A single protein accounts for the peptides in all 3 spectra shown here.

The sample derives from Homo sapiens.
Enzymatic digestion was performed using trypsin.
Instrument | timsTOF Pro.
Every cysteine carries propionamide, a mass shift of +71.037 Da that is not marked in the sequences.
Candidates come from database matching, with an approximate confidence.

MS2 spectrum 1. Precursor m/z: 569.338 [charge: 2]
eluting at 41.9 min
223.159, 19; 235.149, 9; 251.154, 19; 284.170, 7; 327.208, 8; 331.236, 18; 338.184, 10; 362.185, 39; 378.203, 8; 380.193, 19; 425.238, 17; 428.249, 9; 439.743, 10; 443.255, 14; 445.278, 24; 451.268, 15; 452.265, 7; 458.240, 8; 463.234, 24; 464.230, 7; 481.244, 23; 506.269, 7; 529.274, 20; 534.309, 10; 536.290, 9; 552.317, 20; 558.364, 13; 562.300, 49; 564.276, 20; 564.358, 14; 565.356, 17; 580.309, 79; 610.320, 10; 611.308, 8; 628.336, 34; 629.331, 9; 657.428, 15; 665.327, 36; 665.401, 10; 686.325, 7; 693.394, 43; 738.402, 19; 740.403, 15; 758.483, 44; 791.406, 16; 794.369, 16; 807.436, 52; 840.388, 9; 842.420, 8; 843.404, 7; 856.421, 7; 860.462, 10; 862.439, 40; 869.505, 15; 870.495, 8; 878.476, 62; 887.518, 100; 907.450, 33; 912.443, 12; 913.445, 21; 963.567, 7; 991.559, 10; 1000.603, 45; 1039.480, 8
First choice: HIETVINALK
Reliability: almost certain
Annotation:
331.236 → y3
445.278 → y4
558.364 → y5
657.428 → y6
758.483 → y7
887.518 → y8
1000.603 → y9
251.154 → b2
380.193 → b3
481.244 → b4
580.309 → b5
693.394 → b6
807.436 → b7
878.476 → b8
439.743 → b8^2+
991.559 → b9
428.249 → y4-NH3
869.505 → y8-H2O
870.495 → y8-NH3
362.185 → b3-H2O
463.234 → b4-H2O
562.300 → b5-H2O
860.462 → b8-H2O
223.159 → a2
552.317 → a5
665.401 → a6
963.567 → a9

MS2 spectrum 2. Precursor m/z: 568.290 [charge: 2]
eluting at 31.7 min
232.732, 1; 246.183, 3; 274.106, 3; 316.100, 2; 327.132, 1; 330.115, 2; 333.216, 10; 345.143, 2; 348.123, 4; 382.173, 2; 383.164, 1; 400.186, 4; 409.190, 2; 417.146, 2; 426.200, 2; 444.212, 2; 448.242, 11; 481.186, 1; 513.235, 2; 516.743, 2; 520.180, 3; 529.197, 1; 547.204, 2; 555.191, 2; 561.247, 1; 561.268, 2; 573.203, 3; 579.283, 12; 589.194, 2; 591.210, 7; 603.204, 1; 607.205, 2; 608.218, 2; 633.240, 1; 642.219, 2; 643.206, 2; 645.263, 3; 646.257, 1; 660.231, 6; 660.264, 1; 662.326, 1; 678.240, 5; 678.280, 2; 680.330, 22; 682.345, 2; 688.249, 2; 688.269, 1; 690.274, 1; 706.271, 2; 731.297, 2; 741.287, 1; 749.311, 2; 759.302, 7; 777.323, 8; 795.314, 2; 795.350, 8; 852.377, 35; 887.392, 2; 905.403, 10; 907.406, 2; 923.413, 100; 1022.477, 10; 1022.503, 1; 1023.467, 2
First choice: LVAGDTMDSVK
Reliability: almost certain
Annotation:
246.183 → y2
333.216 → y3
448.242 → y4
579.283 → y5
680.330 → y6
795.350 → y7
852.377 → y8
923.413 → y9
1022.477 → y10
561.268 → y5-H2O
662.326 → y6-H2O
905.403 → y9-H2O
274.106 → internal GDT
330.115 → internal DTM-H2O
345.143 → internal AGDT
348.123 → internal DTM

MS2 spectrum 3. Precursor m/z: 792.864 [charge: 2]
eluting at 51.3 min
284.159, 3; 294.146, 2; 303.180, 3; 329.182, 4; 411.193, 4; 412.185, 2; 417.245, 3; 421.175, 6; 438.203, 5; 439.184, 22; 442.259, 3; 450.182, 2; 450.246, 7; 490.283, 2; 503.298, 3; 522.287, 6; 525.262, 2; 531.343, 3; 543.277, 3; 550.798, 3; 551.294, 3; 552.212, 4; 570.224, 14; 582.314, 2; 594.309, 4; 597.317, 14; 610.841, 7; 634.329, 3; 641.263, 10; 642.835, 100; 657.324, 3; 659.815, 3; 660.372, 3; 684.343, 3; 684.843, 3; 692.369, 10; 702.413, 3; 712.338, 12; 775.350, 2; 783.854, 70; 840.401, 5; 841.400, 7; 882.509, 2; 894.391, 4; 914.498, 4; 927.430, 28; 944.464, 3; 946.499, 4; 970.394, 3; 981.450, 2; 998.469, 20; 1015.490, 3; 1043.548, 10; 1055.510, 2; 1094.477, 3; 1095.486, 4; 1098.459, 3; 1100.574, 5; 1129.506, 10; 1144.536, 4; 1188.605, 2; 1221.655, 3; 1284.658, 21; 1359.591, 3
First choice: QPTEMASQDFFQR
Reliability: almost certain
Annotation:
303.180 → y2
450.246 → y3
597.317 → y4
712.338 → y5
840.401 → y6
927.430 → y7
998.469 → y8
1129.506 → y9
1359.591 → y11
412.185 → y6-NH3^2+
981.450 → y8-NH3
438.203 → b4-H2O
439.184 → b4-NH3
570.224 → b5-NH3
641.263 → b6-NH3
970.394 → b9-H2O
783.854 → parent-H2O^2+

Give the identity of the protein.
AP-2 complex subunit alpha-2 (AP2A2, O94973).

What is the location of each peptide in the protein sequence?
LVAGDTMDSVK (155-165), HIETVINALK (368-377), QPTEMASQDFFQR (828-840).

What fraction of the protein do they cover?
34 of 939 residues (4%).